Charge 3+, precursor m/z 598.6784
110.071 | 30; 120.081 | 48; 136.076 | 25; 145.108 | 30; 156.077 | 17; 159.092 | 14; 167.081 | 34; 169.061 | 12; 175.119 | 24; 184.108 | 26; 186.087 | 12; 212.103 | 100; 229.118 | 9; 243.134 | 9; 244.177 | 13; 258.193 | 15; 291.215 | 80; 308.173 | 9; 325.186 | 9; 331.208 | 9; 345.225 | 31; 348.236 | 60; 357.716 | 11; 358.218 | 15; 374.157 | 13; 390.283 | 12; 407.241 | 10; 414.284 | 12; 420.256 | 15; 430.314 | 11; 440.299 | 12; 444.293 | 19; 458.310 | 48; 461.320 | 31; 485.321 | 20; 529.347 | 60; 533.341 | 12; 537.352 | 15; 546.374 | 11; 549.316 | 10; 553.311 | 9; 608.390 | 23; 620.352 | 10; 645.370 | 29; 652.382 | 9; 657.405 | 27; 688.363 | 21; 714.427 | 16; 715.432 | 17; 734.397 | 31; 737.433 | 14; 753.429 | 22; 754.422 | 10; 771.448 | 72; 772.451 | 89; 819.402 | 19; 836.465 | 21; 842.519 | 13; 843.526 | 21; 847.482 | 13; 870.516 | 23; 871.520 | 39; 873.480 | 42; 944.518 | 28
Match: [+144.1021]-SVISGGLDALEFIGK[+144.1021] (high)
PTMs: an iTRAQ 4-plex tag on the N-terminus and an iTRAQ 4-plex tag on K15
Molecular formula: C76[13C]6H136N18[15N]2O24
Calculated mass: 1793.0178 Da
Precursor error: -2.5 ppm
Cleavages seen: 10 of 14
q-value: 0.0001
Species: Mus musculus
Precursor neutral mass: 1793.013 Da
Marked peaks: y1 at 291.215; y2 at 348.236; y3 at 461.320; y4 at 608.390; y5 at 737.433; b2 at 331.208; b3 at 444.293; b6 at 645.370; b8 at 873.480; b9 at 944.518; F immonium at 120.081; intact tag at 145.108

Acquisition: Species: Mus musculus. Experimental condition: material: sperm; itraq mix: Cmtm4 knockout and wild type. Protease used: trypsin. Note that the instrument was Q Exactive.